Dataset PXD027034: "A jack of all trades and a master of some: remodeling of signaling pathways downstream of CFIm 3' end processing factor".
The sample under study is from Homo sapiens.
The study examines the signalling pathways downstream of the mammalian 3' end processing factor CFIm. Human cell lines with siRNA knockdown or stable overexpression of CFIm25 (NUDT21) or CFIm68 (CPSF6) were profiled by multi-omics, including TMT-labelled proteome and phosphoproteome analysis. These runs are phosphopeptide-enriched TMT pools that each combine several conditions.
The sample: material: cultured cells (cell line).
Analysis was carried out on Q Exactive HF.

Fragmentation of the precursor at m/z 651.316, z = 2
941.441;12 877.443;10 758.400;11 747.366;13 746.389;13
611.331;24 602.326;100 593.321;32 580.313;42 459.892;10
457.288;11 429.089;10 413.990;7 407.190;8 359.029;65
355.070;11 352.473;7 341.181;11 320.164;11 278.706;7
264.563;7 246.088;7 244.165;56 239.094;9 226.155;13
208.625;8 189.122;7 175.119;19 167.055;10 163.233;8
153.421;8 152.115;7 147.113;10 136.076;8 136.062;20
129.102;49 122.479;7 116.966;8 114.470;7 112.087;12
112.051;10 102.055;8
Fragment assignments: none
Hits: no reliable match